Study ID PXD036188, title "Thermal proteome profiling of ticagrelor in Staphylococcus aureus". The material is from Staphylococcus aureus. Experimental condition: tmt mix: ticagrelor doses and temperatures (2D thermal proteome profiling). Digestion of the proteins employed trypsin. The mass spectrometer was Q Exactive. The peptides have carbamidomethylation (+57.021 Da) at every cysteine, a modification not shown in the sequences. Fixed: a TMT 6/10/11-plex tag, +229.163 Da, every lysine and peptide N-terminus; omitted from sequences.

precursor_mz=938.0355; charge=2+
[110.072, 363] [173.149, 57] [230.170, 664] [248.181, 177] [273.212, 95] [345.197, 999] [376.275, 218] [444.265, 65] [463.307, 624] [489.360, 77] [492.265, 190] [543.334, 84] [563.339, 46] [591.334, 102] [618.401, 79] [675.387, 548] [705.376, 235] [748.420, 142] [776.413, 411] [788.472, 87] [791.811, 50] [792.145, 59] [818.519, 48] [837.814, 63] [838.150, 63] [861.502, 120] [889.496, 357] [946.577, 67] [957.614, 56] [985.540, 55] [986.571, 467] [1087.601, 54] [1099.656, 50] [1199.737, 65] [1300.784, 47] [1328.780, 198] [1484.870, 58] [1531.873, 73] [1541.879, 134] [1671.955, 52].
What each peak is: y1 +K 376.275, y2 +S 463.307, y4 +PD 675.387, y5 +L 788.472, y7 +PT 986.571, y8 +L 1099.656, b1 +D 345.197, b2 +F 492.265, b3 +V 591.334, b4 +N 705.376, b5 +A 776.413, b6 +L 889.496, b8 +PT 1087.601, a3 563.339, a5 748.420, a6 861.502, intact tag 230.170
Ranking:
1) DFVNALPTLPDSK - 0.99
Monoisotopic mass: 1874.0555 Da | Error: +0.5 ppm | Matched intensity: 72% | Bond coverage: 10 of 12 | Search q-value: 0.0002 | Measured neutral mass: 1874.056 Da | Order not fixed by the main ion series: P7-T8, P10-D11